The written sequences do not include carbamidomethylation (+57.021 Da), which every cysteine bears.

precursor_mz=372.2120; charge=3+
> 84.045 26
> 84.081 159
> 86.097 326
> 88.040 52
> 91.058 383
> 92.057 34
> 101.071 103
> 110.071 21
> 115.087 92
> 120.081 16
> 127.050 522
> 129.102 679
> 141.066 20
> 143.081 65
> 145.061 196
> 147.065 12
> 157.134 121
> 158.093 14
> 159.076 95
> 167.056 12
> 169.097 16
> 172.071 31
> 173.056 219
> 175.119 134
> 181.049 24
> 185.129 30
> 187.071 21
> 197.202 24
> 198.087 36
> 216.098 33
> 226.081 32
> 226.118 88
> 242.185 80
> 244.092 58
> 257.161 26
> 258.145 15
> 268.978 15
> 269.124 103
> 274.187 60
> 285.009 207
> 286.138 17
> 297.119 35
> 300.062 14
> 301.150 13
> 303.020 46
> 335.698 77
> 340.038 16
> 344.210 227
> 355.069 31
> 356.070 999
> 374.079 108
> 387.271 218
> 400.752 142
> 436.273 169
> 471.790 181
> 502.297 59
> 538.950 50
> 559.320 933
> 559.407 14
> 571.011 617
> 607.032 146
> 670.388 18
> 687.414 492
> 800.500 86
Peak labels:
y(1) +R: 175.119
y(2) +V: 274.187
y(3) +L: 387.271
y(4) +D: 502.297
y(5) +G: 559.320
y(6) +K: 687.414
y(6) 2+: 344.210
y(7) +L: 800.500
y(7) 2+: 400.752
y(8) 2+ +A: 436.273
y(9) 2+ +A: 471.790
b(2) +GD: 173.056
b(3) +A: 244.092
y(1)-NH3: 158.093
y(2)-NH3: 257.161
y(6)-NH3: 670.388
y(6)-NH3 2+: 335.698
b(3)-H2O: 226.081
b(4)-H2O: 297.119
a(2): 145.061
a(3): 216.098
int. AA-CO: 115.087
int. AA: 143.081
int. AL-CO: 157.134
int. DA-CO: 159.076
int. AL: 185.129
int. DA: 187.071
int. LK: 242.185
int. GDL: 286.138
int. KGD: 301.150
imm. K-NH3: 84.081
imm. L/I: 86.097
imm. D: 88.040
Putative peptide: GDAALKGDLVR
ID confidence: almost certain
Modified residues: none | Calculated mass: 1113.6142 Da | Share of listed intensity explained: 50% | Bonds covered: 9 of 10 | Protein's organism: Sordaria macrospora | Order not fixed by the main ion series: G1-D2

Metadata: The biological source of the sample is Sordaria macrospora. Conditions of this sample: strain: R19027 (wild type); genotype: wild type; genome: PRJNA391581; material: mycelium; time: 7 days; medium: BMM liquid medium; method: trypsin digestion, pH 8. Peptides were generated by digestion with trypsin.